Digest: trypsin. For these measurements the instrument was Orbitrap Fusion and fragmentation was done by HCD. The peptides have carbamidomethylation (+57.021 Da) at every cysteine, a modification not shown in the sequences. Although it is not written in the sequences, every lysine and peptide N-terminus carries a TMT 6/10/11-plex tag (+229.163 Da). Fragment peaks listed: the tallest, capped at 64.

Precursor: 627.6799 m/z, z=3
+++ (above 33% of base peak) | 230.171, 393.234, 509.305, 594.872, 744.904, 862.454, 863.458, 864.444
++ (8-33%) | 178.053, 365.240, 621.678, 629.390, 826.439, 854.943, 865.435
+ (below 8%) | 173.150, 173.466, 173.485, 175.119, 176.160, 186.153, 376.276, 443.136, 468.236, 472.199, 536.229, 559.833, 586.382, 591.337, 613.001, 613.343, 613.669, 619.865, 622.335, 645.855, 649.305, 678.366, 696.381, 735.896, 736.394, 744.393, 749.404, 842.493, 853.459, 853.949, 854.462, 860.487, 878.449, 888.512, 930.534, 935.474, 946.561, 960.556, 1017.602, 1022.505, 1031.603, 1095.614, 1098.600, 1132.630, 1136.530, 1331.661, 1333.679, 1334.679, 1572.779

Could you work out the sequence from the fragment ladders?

The neutral mass of the precursor (m/z 627.6799, 3+) is 1880.018 Da.

From a start of water plus a proton (19.018), the y ions read from the C-terminal end:
y1 175.119: +156.101 = R
y(n) 946.561: +771.442 = an unassigned stretch
y(n) 1017.602: +71.041 = A
y(n) 1132.630: +115.028 = D
From the last y ion to the whole peptide (MH+): 748.40 = an unassigned stretch

b ladder, read from the N-terminal end, beginning with a proton (1.007):
b1 393.234: +392.227 = Y with the terminal +229.16
b3 591.337: +198.103 = maybe P + T; order not shown
b4 678.366: +87.029 = S
b5 749.404: +71.038 = A
b6 864.444: +115.040 = D
b7 935.474: +71.030 = A
b8 1022.505: +87.031 = S
b9 1136.530: +114.025 = N

Between the cleavages of b 1136.530 and y 175.119, by the precursor mass: 570.38 = an unassigned stretch

The steps fix Y<gap 198.103>SADASN<gap 570.38>R, where a mass stands for residues that they leave open.

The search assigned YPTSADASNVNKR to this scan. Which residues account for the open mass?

198.103 = PT (calculated 198.100)
570.38 = VNK(tmt) (calculated 570.369)
Its calculated mass is 1880.016 Da, and the precursor gives 1880.018.

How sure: 0.99
What each peak is:
175.119  y1 +R
946.561  y6
1017.602  y7 +A
509.305  y7^2+
1132.630  y8 +D
645.855  y10^2+ +SA
696.381  y11^2+ +T
744.904  y12^2+ +P
393.234  b1 +Y
591.337  b3 +PT
678.366  b4 +S
749.404  b5 +A
864.444  b6 +D
935.474  b7 +A
1022.505  b8 +S
1136.530  b9 +N
853.949  b12^2+ +VNK
629.390  y3-NH3
842.493  y5-NH3
735.896  y12-H2O^2+
736.394  y12-NH3^2+
1331.661  b11-H2O
365.240  a1
621.678  precursor-H2O^3+
230.171  intact tag